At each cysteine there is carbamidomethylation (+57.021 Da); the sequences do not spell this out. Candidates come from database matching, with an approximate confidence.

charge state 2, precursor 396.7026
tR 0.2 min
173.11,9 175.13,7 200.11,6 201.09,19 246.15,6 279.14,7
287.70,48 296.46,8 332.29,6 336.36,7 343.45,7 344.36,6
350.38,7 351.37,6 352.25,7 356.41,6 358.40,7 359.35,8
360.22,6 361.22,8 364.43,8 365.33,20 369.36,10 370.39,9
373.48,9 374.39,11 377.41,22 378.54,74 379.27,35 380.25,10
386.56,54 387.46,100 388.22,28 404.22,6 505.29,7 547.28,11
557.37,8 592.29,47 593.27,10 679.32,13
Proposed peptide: LSSQMAR (prob. 0.99)
Elemental formula: C31H57N11O11S
Backbone bonds with an ion: 5 of 6
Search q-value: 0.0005
Neutral mass: 791.391 Da
Stretches of unproven order: Q4-M5
Annotated peaks:
mz,ion
175.13,y(1) +R
246.15,y(2) +A
505.29,y(4) +QM
592.29,y(5) +S
679.32,y(6) +S
201.09,b(2) +LS
547.28,b(5) +SQM
173.11,a(2)
387.46,parent-18^2
593.27,y(5) M+1

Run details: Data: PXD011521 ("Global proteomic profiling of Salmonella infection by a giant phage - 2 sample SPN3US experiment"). Protease for the digest: trypsin. The mass spectrometer was LTQ Orbitrap Velos. Expect fragment mass errors of up to 0.5 m/z.